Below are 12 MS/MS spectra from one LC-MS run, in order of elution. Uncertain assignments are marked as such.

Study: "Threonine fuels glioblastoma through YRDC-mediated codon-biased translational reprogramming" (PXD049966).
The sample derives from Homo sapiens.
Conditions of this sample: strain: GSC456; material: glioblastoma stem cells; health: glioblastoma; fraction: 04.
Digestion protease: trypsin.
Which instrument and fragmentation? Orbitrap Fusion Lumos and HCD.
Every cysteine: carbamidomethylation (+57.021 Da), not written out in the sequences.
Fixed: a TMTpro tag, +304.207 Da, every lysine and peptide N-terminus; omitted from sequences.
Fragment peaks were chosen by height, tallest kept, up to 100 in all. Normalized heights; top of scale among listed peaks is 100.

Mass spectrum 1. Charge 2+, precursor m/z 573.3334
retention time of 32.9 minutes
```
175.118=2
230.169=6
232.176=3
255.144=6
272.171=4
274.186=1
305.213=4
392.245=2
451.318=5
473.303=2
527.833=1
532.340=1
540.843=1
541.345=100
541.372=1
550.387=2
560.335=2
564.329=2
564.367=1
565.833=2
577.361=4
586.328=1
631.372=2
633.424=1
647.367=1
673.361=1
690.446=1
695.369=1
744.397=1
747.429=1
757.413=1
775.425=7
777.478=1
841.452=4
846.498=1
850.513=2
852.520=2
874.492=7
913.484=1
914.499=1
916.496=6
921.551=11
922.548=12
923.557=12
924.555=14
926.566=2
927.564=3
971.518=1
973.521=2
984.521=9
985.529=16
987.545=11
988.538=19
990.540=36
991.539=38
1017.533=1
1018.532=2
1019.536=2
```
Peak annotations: 175.118 is y1; 272.171 is y2; 586.328 is y5; 673.361 is y6; 744.397 is y7; 473.303 is b2; 560.335 is b3; 647.367 is b4; 775.425 is b5; 874.492 is b6; 255.144 is y2-NH3; 757.413 is b5-H2O; 532.340 is a3; 747.429 is a5; 846.498 is a6; 564.329 is prec-H2O 2+; 305.213 is tag ion
Shortlist:
- PASSQVPR 90%
Mods: only the fixed ones
Mass error: -0.2 ppm
Neutral mass: 1144.652 Da

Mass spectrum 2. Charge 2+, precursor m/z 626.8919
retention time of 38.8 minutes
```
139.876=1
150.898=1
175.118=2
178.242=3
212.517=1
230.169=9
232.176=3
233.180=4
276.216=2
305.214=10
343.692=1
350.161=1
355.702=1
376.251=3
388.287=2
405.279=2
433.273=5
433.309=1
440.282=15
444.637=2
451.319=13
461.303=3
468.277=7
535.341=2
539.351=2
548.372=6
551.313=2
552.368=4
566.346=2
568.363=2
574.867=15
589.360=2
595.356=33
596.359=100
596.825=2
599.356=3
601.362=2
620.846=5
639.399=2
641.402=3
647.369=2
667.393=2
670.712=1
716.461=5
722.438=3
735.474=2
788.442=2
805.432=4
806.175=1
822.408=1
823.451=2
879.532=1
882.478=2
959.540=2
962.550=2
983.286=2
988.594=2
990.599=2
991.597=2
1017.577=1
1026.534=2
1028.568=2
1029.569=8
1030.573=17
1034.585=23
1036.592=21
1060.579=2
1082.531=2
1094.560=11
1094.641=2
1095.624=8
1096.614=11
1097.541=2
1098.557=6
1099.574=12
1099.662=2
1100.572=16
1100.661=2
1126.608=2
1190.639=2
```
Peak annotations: no assignments
Shortlist: no reliable match
Neutral mass: 1251.769 Da

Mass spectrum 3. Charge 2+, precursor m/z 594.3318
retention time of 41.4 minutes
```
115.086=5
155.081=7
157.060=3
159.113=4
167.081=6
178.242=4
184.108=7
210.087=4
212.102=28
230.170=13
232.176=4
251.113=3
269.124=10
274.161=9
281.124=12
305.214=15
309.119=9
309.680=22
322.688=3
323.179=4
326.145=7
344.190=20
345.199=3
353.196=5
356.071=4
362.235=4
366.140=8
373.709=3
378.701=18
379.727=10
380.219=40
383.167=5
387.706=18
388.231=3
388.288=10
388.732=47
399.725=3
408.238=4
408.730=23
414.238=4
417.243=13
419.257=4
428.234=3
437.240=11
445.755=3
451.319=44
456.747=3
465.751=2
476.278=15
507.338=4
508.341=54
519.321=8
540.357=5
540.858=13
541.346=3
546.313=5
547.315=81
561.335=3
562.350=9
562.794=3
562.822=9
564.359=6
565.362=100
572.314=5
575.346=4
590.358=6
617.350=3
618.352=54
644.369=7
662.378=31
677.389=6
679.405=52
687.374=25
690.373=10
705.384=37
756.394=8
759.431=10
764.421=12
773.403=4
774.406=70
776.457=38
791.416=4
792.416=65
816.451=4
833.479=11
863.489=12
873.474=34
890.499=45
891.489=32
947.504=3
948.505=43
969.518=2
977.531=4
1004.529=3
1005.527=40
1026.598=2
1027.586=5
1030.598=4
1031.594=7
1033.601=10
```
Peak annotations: no assignments
Shortlist: no reliable match
Neutral mass: 1186.649 Da
Seems to contain ions of: GGGAASSVGGPNGGK, 3+, precursor 594.33. Ions: 419.257 is b2; 451.319 is y1; 476.278 is b3; 508.341 is y2; 547.315 is b4; 565.362 is y3; 618.352 is b5; 679.405 is y4; 705.384 is b6; 776.457 is y5; 792.416 is b7; 833.479 is y6; 890.499 is y7; 891.489 is b8; 948.505 is b9; 1005.527 is b10

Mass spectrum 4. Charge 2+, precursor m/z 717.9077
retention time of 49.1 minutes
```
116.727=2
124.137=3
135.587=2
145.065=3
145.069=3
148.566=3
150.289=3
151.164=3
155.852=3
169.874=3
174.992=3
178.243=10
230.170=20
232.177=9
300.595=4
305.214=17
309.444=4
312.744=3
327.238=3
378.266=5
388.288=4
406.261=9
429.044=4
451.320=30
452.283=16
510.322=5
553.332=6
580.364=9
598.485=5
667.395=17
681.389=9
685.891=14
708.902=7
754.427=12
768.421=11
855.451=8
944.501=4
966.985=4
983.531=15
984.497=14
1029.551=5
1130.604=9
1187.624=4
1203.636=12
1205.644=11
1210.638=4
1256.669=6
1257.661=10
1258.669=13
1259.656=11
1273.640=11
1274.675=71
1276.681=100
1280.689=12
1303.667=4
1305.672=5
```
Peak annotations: 451.320 is y1; 580.364 is y2; 667.395 is y3; 1029.551 is y6; 406.261 is b1; 553.332 is b2; 768.421 is b4; 855.451 is b5; 984.497 is b6; 378.266 is a1; 708.902 is prec-H2O 2+; 305.214 is tag ion
Shortlist:
- TFSQSEK 50%
- TFQSSEK 10%
The peaks leave doubt about the order of one residue pair.
Neutral mass: 1433.801 Da

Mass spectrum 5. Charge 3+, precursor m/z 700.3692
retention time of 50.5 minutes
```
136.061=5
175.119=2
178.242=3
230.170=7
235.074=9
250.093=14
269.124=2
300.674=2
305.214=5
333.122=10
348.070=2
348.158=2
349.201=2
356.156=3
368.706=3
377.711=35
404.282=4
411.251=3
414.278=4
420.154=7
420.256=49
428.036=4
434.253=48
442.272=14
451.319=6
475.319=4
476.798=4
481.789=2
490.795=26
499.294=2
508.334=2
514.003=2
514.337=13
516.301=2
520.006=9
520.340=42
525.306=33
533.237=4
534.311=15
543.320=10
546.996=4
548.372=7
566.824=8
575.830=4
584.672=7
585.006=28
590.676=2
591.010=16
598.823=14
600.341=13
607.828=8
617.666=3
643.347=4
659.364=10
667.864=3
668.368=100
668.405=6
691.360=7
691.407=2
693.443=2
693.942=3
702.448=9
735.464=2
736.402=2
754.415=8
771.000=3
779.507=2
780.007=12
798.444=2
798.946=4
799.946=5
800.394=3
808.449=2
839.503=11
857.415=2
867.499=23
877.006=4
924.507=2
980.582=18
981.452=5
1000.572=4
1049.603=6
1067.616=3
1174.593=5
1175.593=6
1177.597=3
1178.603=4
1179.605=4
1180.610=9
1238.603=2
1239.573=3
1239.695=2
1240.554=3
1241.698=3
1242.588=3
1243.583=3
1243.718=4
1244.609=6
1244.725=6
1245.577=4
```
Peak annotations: no assignments
Shortlist: unknown
Neutral mass: 2098.086 Da

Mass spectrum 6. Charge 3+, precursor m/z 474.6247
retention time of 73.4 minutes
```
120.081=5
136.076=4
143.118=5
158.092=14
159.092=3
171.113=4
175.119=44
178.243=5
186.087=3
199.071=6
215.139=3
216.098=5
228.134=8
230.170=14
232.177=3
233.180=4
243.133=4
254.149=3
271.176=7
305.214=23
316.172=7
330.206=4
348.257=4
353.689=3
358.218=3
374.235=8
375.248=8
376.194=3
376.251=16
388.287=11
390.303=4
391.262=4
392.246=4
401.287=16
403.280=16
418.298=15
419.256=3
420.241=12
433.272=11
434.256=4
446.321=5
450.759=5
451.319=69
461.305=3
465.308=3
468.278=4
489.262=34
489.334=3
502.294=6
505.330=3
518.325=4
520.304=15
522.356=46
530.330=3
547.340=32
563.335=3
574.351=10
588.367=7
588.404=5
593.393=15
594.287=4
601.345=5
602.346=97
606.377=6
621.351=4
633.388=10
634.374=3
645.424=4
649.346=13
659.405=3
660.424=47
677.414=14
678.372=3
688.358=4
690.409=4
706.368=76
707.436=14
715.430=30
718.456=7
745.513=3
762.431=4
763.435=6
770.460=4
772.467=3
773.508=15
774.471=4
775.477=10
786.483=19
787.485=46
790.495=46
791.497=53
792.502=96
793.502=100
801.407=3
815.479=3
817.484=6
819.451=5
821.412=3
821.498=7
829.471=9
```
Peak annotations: no assignments
Shortlist: none found
Neutral mass: 1420.852 Da

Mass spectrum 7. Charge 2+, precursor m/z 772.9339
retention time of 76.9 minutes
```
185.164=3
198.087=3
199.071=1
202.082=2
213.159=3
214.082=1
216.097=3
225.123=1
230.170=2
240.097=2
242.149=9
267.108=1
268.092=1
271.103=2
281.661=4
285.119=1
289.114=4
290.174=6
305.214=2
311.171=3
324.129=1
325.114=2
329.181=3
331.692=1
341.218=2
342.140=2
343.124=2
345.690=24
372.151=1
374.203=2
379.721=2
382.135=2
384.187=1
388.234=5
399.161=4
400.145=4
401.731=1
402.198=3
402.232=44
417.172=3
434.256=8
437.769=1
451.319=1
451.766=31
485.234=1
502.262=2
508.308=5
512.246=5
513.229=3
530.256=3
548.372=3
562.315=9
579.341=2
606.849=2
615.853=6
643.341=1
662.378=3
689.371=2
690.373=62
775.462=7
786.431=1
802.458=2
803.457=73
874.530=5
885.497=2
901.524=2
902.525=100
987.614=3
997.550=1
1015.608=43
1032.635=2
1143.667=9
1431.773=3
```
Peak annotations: no assignments
Shortlist: not identified
Neutral mass: 1543.853 Da

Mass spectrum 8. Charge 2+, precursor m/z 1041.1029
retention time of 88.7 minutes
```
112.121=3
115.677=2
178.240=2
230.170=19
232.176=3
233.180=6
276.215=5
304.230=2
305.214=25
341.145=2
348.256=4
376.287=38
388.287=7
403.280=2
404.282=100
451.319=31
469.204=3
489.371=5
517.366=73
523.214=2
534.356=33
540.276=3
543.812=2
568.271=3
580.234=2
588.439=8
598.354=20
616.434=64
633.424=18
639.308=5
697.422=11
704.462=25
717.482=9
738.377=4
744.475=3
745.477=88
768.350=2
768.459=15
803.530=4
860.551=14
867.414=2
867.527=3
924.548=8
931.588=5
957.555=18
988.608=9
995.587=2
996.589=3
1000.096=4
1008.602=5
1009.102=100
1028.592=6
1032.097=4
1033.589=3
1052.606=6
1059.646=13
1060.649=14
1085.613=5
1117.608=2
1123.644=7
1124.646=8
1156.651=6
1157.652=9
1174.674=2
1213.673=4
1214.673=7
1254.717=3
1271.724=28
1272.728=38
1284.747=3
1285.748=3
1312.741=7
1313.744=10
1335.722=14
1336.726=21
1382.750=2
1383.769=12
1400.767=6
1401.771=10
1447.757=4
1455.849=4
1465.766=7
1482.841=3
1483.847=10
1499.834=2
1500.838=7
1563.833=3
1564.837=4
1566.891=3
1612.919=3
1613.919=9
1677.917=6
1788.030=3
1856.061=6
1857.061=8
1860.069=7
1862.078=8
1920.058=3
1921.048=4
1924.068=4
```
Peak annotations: 451.319 is y1; 598.354 is y2; 697.422 is y3; 768.459 is y4; 867.527 is y5; 924.548 is y6; 995.587 is y7; 1052.606 is y8; 1123.644 is y9; 1335.722 is y11; 1563.833 is y13; 404.282 is b1; 517.366 is b2; 616.434 is b3; 745.477 is b4; 957.555 is b6; 1028.592 is b7; 1085.613 is b8; 1156.651 is b9; 1213.673 is b10; 1312.741 is b11; 1383.769 is b12; 1482.841 is b13; 534.356 is y2-CH4SO; 633.424 is y3-CH4SO; 704.462 is y4-CH4SO; 803.530 is y5-CH4SO; 860.551 is y6-CH4SO; 931.588 is y7-CH4SO; 988.608 is y8-CH4SO; 1059.646 is y9-CH4SO; 1174.674 is y10-CH4SO; 1271.724 is y11-CH4SO; 1400.767 is y12-CH4SO; 1499.834 is y13-CH4SO; 1612.919 is y14-CH4SO; 376.287 is a1; 489.371 is a2; 588.439 is a3; 717.482 is a4; 1284.747 is a11; 1008.602 is prec-CH4SO 2+; 341.145 is internal PDAG; 469.204 is internal PDAGAG; 305.214 is tag ion; 996.589 is y7 13C; 1009.102 is prec-CH4SO 2+ 13C; 1060.649 is y9-CH4SO 13C; 1124.646 is y9 13C; 1157.652 is b9 13C; 1214.673 is b10 13C; 1272.728 is y11-CH4SO 13C; 1285.748 is a11 13C; 1313.744 is b11 13C; 1336.726 is y11 13C; 1401.771 is y12-CH4SO 13C; 1483.847 is b13 13C; 1500.838 is y13-CH4SO 13C; 1564.837 is y13 13C; 1613.919 is y14-CH4SO 13C
Shortlist:
- VLVEPDAGAGVAVM[Oxidation]K isolated at M+1 90%
Mods: oxidation on M14
Neutral mass: 2080.191 Da (M+1 peak)

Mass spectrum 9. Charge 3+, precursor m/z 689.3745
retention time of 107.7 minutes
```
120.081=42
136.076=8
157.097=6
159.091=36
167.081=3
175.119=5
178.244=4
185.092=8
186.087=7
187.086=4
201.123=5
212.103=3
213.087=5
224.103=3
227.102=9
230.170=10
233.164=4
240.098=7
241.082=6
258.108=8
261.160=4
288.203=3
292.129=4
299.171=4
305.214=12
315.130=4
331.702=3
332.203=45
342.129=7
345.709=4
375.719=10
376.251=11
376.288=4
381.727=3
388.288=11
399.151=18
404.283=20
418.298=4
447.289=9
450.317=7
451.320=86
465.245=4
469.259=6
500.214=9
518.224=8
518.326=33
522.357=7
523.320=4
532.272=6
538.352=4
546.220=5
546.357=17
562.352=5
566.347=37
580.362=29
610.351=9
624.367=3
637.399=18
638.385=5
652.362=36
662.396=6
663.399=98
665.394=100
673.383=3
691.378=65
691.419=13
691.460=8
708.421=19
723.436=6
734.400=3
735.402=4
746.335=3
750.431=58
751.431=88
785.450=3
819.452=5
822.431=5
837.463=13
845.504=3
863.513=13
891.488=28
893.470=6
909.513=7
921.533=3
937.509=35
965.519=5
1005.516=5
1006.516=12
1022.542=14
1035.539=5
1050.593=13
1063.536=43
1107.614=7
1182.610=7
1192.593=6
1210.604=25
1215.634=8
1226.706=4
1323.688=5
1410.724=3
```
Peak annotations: no assignments
Shortlist: none found
Neutral mass: 2065.102 Da

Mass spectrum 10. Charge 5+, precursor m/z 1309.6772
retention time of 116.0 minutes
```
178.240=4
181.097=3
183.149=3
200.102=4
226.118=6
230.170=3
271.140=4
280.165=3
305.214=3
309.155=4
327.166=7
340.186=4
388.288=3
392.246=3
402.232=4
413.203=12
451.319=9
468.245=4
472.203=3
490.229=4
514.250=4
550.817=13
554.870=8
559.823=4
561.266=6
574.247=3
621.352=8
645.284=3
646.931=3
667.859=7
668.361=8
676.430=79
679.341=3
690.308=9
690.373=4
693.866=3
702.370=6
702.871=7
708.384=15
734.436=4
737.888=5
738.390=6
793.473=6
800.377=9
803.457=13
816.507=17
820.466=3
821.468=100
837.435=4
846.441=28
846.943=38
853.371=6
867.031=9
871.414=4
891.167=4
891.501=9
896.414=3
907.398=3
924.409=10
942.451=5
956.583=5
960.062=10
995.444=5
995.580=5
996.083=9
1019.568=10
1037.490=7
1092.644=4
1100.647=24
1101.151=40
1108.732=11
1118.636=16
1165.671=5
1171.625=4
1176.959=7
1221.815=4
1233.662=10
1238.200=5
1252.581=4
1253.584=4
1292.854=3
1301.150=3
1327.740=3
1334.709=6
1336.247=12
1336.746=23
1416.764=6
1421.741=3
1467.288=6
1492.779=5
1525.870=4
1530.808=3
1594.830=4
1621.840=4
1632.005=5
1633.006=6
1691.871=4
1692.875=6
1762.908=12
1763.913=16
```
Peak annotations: no assignments
Shortlist: unassigned
Neutral mass: 6543.350 Da

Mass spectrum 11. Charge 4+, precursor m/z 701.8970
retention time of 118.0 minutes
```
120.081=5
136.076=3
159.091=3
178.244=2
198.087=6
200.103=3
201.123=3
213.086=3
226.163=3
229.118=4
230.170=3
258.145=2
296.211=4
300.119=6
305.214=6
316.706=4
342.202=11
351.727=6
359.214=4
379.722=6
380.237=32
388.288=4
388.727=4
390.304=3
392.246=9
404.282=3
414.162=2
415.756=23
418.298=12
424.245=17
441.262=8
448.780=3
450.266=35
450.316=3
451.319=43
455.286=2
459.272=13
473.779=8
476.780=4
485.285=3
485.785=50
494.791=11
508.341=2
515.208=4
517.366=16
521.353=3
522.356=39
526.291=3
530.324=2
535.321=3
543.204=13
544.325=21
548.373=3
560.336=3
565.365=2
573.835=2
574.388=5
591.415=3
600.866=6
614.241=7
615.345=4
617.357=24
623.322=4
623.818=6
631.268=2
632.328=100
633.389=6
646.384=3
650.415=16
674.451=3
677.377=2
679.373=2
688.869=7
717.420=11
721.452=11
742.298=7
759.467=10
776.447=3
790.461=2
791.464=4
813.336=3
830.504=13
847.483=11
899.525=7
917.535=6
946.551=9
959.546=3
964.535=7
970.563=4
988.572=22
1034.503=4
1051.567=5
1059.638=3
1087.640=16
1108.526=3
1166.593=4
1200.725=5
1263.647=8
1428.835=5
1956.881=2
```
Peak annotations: no assignments
Shortlist: unidentified
Neutral mass: 2803.559 Da

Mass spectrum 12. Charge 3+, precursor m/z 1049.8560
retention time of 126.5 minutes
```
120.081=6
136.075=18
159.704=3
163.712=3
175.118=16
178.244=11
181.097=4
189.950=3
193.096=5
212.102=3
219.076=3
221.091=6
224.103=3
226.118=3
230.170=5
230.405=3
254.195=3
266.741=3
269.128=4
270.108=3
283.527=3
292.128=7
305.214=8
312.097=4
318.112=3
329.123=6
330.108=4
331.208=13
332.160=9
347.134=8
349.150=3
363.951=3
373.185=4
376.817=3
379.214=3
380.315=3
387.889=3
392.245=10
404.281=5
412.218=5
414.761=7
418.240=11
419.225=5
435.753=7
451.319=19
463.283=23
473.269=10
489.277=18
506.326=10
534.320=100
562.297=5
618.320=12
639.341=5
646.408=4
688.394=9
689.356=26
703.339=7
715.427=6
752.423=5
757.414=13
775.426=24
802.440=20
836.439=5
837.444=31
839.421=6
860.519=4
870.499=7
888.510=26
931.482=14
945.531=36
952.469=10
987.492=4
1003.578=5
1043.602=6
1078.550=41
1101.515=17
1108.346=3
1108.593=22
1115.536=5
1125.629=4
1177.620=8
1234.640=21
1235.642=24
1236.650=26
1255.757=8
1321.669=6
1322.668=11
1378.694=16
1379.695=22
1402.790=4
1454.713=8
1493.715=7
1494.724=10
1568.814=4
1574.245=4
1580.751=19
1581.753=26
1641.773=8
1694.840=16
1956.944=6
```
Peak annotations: no assignments
Shortlist: no confident match
Neutral mass: 3146.546 Da